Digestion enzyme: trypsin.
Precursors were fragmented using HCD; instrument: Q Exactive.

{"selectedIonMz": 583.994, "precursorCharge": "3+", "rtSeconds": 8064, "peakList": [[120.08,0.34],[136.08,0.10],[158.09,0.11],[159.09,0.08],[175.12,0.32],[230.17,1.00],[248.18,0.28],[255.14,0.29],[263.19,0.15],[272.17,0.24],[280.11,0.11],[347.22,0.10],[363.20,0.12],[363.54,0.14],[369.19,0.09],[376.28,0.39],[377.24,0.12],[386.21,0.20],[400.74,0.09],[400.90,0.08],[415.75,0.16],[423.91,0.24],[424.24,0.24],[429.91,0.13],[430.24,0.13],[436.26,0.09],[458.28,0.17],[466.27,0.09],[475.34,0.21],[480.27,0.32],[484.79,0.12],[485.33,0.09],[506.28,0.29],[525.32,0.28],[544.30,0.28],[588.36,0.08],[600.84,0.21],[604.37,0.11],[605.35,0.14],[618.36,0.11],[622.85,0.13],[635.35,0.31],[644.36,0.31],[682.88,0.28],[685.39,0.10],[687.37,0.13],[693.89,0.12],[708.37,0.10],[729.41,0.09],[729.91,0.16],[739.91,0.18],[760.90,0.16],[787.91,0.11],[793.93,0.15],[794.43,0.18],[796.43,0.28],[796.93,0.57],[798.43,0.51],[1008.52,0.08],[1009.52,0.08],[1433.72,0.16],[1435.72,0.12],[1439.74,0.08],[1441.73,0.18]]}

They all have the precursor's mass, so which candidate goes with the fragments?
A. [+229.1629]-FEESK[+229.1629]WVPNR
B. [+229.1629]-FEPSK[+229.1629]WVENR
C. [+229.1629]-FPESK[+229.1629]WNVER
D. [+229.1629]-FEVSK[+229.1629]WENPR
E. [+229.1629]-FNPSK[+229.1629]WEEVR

Chosen: D ([+229.1629]-FEVSK[+229.1629]WENPR). Series b and y, matched ions: 7 for A, 5 for B, 3 for C, 12 for D and 3 for E.

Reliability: 99%
Fragment matches: 175.12 y1 +R; 272.17 y2 +P; 386.21 y3 +N; 622.85 y8^2; 687.37 y9^2 +E; 377.24 b1 +[+229.1629]-F; 506.28 b2 +E; 605.35 b3 +V; 525.32 b5^2 +SK[+229.1629]; 618.36 b6^2 +W; 682.88 b7^2 +E; 739.91 b8^2 +N; 158.09 y1-NH3; 255.14 y2-NH3; 369.19 y3-NH3; 120.08 imm(F); 159.09 imm(W); 230.17 whole tag